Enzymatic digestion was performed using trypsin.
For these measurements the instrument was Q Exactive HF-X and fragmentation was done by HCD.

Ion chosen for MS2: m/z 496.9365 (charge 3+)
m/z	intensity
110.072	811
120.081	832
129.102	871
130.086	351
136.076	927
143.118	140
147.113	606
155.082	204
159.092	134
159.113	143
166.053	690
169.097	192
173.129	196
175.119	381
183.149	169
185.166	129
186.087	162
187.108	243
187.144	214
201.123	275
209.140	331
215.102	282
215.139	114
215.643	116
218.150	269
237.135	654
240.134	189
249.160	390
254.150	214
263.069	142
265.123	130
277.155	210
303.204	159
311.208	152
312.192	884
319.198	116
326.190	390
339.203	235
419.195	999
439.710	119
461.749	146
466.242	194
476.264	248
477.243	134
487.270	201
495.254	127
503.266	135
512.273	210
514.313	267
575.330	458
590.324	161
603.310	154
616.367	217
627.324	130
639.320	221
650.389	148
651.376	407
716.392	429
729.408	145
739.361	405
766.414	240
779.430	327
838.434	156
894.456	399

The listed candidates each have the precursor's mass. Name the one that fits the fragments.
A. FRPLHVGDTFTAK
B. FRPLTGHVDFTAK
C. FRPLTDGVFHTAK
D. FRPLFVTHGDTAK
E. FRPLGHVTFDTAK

FRPLHVGDTFTAK, candidate A.

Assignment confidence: very strong
Matched peaks:
ion	m/z
imm. H	110.072
imm. F	120.081
y1-H2O	129.102
y1-NH3	130.086
y1	147.113
y2-NH3	201.123
y2	218.150
y3	319.198
b5(2+)	326.190
b8(2+)	461.749
b9-H2O(2+)	503.266
b9(2+)	512.273
b4	514.313
b11-H2O(2+)	627.324
b5	651.376
y7	739.361
y8	838.434